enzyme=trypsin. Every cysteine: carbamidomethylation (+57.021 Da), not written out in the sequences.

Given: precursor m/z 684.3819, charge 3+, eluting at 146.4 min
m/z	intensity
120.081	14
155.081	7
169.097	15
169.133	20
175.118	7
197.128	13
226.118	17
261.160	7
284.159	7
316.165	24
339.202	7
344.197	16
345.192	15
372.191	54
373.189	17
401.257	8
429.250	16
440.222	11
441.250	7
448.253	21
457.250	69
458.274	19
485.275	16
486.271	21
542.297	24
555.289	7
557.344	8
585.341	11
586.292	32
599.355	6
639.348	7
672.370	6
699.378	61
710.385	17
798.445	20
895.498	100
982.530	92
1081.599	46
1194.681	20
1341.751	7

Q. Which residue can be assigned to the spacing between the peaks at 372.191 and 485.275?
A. The spacing comes out at 113.084. That corresponds to leucine or isoleucine (L/I), residue mass 113.084.

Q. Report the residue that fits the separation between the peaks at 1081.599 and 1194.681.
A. Peak-to-peak difference 113.082; matches leucine or isoleucine (L/I), residue mass 113.084.

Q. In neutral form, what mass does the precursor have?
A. The value is 2050.124 Da, the product of (m/z − 1.00728) and 3.

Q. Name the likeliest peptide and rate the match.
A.
* [Gln->pyro-Glu]-QFLLGPAFLVSPVLEPNAR: 99%

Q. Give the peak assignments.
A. 175.118 is y1, 457.250 is y4, 586.292 is y5, 699.378 is y6, 798.445 is y7, 895.498 is y8, 448.253 is y8^2+, 982.530 is y9, 1081.599 is y10, 1194.681 is y11, 1341.751 is y12, 372.191 is b3, 485.275 is b4, 542.297 is b5, 639.348 is b6, 710.385 is b7, 440.222 is y4-17, 344.197 is a3, 155.081 is GP internal, 169.097 is PA internal, 169.133 is PV-28 internal, 197.128 is PV internal, 226.118 is GPA internal, 261.160 is FL internal, 284.159 is VSP internal, 316.165 is PAF internal, 339.202 is LGPA internal, 373.189 is GPAF internal, 429.250 is PAFL internal, 120.081 is F immonium